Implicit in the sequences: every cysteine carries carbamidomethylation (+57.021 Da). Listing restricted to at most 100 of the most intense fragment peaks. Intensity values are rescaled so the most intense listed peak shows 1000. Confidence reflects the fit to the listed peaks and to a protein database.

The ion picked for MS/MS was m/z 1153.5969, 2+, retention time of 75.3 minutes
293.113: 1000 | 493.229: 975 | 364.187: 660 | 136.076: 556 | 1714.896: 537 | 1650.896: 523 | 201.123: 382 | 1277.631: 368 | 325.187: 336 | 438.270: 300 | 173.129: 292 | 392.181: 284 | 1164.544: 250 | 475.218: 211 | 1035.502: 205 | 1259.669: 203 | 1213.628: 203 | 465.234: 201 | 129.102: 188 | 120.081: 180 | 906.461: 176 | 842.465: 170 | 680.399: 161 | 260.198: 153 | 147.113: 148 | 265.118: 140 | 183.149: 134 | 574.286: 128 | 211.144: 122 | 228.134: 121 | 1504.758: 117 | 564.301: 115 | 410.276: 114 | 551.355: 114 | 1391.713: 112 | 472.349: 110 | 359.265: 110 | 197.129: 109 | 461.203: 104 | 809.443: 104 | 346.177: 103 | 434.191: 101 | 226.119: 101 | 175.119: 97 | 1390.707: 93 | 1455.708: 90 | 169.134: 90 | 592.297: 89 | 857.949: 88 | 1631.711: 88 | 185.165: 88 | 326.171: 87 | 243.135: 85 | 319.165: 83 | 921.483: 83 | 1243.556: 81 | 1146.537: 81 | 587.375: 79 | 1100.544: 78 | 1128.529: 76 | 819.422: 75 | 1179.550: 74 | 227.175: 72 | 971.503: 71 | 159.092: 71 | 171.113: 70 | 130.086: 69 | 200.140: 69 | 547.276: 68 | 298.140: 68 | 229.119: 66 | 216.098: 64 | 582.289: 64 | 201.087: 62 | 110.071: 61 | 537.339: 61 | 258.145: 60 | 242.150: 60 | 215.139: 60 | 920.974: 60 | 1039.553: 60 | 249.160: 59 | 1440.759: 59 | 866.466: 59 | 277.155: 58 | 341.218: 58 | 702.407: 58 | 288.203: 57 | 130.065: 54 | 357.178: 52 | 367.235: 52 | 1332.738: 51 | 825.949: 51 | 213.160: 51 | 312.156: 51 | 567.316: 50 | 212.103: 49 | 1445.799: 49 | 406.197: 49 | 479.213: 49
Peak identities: y1 = 147.113; y2 = 260.198; y3 = 359.265; y4 = 472.349; y5 = 587.375; y6 = 702.407; y8 = 906.461; y9 = 1035.502; y10 = 1164.544; y11 = 1277.631; y12 = 1390.707; y13 = 1504.758; y15 = 1714.896; y15^2+ = 857.949; b2 = 201.123; b3 = 364.187; b4 = 493.229; b5 = 592.297; y1-H2O = 129.102; y1-NH3 = 130.086; y8-CH4SO = 842.465; y9-CH4SO = 971.503; y10-CH4SO = 1100.544; y10-H2O = 1146.537; y11-CH4SO = 1213.628; y13-CH4SO = 1440.759; y15-CH4SO = 1650.896; y15-CH4SO^2+ = 825.949; b3-H2O = 346.177; b4-H2O = 475.218; b5-H2O = 574.286; a2 = 173.129; a4 = 465.234; a5 = 564.301; int. VP-CO = 169.134; int. PL-CO = 183.149; int. IV-CO = 185.165; int. VP = 197.129; int. LN-CO = 200.140; int. PL = 211.144; int. IV = 213.160; int. LE-CO = 215.139; int. IL = 227.175; int. LN = 228.134; int. EV = 229.119; int. LE = 243.135; int. IY-CO = 249.160; int. YE-CO = 265.118; int. IY = 277.155; int. YE = 293.113; int. PLN = 325.187; int. EVP = 326.171; int. LNI = 341.218; int. YEV = 392.181; int. IYE = 406.197; int. PLNI = 438.270; int. PLNIL = 551.355; int. PLNILE = 680.399; imm Y = 136.076; y12 iso1 = 1391.713
Peptide call: SIYEVPLNILEEGM(ox)DDIVLK (0.99)
Modified residues: oxidation on M14; Precursor error: +1.3 ppm; Residues the ladder does not order: S1-I2, P6-L7, G13-M14

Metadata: The digest was prepared with trypsin. The fragmentation method was HCD, and the measurements were made on Orbitrap Exploris 480.